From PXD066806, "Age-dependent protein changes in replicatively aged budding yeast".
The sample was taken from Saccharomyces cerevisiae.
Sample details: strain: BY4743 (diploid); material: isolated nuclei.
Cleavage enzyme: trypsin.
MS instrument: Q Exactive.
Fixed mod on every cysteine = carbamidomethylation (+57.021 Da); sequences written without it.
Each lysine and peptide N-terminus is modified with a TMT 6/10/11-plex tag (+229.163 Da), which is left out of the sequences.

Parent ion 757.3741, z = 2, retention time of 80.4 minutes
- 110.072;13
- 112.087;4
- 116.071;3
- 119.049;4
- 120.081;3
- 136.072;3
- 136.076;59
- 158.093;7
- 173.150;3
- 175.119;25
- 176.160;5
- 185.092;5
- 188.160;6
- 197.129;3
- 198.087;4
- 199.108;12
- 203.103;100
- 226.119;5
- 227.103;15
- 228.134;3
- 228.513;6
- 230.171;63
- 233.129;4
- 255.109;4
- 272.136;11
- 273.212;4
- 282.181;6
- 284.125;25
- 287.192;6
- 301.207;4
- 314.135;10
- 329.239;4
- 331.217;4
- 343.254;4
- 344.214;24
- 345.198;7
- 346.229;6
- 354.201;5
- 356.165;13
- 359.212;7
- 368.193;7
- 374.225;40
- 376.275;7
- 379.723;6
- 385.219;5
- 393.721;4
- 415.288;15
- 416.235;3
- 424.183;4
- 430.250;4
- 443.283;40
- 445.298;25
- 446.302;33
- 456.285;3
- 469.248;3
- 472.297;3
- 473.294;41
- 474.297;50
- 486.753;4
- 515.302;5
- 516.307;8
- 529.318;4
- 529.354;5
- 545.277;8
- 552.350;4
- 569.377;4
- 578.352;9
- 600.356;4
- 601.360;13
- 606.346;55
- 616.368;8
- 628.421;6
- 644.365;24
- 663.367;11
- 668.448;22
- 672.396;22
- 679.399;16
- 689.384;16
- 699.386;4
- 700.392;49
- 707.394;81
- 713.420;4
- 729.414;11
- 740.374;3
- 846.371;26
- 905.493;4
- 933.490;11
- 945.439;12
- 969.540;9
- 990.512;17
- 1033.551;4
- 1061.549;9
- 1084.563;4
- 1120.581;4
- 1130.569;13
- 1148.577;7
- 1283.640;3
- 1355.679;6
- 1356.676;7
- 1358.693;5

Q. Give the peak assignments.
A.
- y2, 203.103
- b1, 344.214
- b2, 443.283
- b3, 606.346
- b4, 707.394
- b6, 933.490
- b7, 990.512
- b8, 1061.549
- b9, 1148.577
- y2-H2O, 185.092
- b4-H2O, 689.384
- b9-H2O, 1130.569
- a2, 415.288
- a3, 578.352
- a4, 679.399
- a6, 905.493
- a8, 1033.551
- a9, 1120.581
- int. PEG, 284.125
- imm. Y, 136.076
- tag ion, 230.171

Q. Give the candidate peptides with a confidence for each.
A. NVYTPEGASYPS, confident, 99%

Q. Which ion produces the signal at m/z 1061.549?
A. m/z 1061.549 is labelled b8, which refers to the first 8 residues (NVYTPEGA), charge 1+.